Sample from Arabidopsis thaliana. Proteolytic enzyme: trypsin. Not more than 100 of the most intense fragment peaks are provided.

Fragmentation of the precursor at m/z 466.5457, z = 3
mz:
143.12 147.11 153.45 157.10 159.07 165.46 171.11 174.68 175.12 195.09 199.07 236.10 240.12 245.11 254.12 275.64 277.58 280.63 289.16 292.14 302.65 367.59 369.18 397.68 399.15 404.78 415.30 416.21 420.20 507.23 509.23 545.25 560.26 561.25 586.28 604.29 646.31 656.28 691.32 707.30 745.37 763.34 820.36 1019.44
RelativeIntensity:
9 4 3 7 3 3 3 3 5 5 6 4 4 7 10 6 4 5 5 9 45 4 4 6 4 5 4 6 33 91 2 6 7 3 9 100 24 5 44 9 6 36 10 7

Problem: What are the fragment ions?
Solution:
y1 +R 175.12
y2 +N 289.16
y5 +PSM 604.29
y5²⁺ 302.65
y6 +S 691.32
y7 +E 820.36
b3 +PGH 292.14
b4 +Q 420.20
b5 +S 507.23
b5²⁺ 254.12
b7 +AE 707.30
b8²⁺ +S 397.68
y5-H2O 586.28
b5-H2O²⁺ 245.11
b6-H2O 560.26
b6-NH3 561.25
b6-H2O²⁺ 280.63
int. SA 159.07
int. GH 195.09

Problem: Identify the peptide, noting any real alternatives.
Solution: PGHQSAESPSMNR 0.99

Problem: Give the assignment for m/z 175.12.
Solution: At m/z 175.12: y1, corresponding to the last residue (R), charge 1+.

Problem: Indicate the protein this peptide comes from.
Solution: GYF domain-containing protein (At1g24300, F4I983), residues 1186 to 1198 (not unique: other genes encoding it, 4).

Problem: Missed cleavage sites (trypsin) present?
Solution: None present.

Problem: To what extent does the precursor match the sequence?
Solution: From the calculated m/z, 466.5457, an error of -0.1 ppm follows.